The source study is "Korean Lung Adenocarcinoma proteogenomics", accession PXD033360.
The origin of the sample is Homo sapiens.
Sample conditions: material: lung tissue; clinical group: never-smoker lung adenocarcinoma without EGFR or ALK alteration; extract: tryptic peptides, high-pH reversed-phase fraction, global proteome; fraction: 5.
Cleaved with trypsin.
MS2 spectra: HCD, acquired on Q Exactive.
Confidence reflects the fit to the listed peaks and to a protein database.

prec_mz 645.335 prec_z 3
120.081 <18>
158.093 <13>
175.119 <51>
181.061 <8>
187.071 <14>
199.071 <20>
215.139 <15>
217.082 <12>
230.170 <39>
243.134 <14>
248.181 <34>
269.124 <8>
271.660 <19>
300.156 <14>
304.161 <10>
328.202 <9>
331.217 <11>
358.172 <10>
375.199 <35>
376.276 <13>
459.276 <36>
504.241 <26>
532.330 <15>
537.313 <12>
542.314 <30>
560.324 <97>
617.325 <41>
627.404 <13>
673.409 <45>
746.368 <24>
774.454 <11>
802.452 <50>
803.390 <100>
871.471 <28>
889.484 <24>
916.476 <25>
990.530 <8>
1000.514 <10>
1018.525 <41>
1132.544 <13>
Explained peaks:
| m/z | ion |
|---|---|
| 158.09 | y1-NH3 |
| 175.12 | y1 |
| 187.07 | internal GE |
| 199.07 | internal ES-H2O |
| 215.14 | internal TL |
| 217.08 | internal ES |
| 230.17 | cleaved tag |
| 243.13 | internal LE |
| 300.16 | internal ELG |
| 304.16 | y2 |
| 331.22 | b1 |
| 358.17 | y3-NH3 |
| 375.20 | y3 |
| 459.28 | b2 |
| 504.24 | y4 |
| 532.33 | a3 |
| 542.31 | b3-H2O |
| 560.32 | b3 |
| 617.33 | y5 |
| 673.41 | b4 |
| 746.37 | y6 |
| 774.45 | a5 |
| 802.45 | b5 |
| 803.39 | y7 |
| 871.47 | b6-H2O |
| 889.48 | b6 |
| 916.48 | y8 |
| 990.53 | a7 |
| 1000.51 | b7-H2O |
| 1018.53 | b7 |
| 1132.54 | y10 |
Candidate: [TMT6plex]-TQTLESELGELEAER [99%]
Modifications: a TMT 6/10/11-plex tag on the N-terminus
Chemical formula: C78[13C]4H137N20[15N]O32
Theoretical neutral mass: 1932.9843 Da
Share of listed intensity explained: 87%
Bond coverage: 14 of 14
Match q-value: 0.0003
Organism: Homo sapiens
Observed mass: 1932.983 Da